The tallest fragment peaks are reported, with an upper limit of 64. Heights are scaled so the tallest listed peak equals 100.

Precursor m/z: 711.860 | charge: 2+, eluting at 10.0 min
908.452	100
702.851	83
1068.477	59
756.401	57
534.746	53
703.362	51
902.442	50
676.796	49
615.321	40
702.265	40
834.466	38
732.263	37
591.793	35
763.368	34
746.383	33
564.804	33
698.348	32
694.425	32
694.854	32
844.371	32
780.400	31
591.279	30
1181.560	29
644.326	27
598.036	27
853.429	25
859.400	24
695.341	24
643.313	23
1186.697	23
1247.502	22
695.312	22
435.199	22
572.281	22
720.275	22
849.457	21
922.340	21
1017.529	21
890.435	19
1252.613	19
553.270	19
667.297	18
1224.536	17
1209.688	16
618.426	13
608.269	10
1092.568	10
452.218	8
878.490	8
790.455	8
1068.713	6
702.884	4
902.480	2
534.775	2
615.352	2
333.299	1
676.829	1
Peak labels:
m/z 452.218: y3 +YNR
m/z 667.297: y5 +SQ
m/z 780.400: y6 +I
m/z 908.452: y8 +GA
m/z 1068.477: y9 +C(cam)
m/z 534.746: y9++
m/z 1181.560: y10 +I
m/z 591.279: y10++
m/z 1252.613: y11 +A
m/z 572.281: b5
m/z 643.313: b6 +A
m/z 756.401: b7 +I
m/z 435.199: y3-NH3
m/z 763.368: y6-NH3
m/z 890.435: y8-H2O
m/z 615.321: a6
m/z 702.851: prec-H2O++
Top hit: (cam)-IAIC(cam)GAISQYNR
Match confidence: 0.85
Modifications: carbamidomethylation on the N-terminus and carbamidomethylation on C4 | Formula: C60H99N19O19S | Monoisotopic mass: 1421.7085 Da | Cleavages seen: 8 of 11 | Source protein: Prostaglandin reductase 1 (Ptgr1, Q91YR9) | Protein positions: 236-247 | Observed mass: 1421.705 Da | Stretches of unproven order: S8-Q9, Y10-R12

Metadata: Organism: Mus musculus. Sample conditions: method: nanoLC-MS/MS, timsTOF Pro. The digestion used trypsin.